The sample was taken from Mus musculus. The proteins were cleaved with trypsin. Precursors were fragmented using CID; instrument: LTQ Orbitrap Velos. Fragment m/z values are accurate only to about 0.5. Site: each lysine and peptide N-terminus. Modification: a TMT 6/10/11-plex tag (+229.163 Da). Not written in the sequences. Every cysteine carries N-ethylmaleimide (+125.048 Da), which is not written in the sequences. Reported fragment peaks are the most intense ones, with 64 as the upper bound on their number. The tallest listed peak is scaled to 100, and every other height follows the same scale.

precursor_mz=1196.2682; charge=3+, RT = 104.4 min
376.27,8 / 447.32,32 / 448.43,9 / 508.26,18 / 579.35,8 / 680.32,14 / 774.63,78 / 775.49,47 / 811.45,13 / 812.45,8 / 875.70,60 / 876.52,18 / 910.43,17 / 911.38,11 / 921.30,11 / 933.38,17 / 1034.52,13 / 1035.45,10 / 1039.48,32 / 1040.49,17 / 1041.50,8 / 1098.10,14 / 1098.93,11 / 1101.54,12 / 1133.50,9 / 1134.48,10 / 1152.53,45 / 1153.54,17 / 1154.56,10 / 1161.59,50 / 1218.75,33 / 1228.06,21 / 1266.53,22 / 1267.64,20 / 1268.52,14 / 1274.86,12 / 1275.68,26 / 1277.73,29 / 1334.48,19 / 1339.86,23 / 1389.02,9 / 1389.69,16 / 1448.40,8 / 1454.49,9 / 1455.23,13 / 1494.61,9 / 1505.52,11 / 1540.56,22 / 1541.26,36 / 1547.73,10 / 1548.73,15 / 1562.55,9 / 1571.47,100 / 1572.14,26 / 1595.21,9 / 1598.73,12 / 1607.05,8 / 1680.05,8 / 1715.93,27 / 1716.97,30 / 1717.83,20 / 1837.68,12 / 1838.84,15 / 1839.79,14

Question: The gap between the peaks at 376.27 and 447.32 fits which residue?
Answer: Measured gap 71.05 versus residue mass 71.04: a match to alanine (A).

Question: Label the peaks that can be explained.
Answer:
376.27 y1
447.32 y2
921.30 y5
1034.52 y6
1133.50 y7
1547.73 y9
875.70 y11(2+)
933.38 y12(2+)
1274.86 y18(2+)
1389.02 y20(2+)
1454.49 y21(2+)
1540.56 y23(2+)
508.26 b2
579.35 b3
680.32 b4
811.45 b5
910.43 b6
1039.48 b7
1152.53 b8
1266.53 b9
1494.61 b11
1228.06 b18(2+)
1134.48 b8-H2O
774.63 y16(3+) or y9(2+)
448.43 y2 isotope
812.45 b5 isotope
911.38 b6 isotope
1035.45 y6 isotope
1040.49 b7 isotope
1153.54 b8 isotope
1267.64 b9 isotope

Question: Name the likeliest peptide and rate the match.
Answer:
- YDATMVEINPMVEDSDGKVLCMDAK (0.99)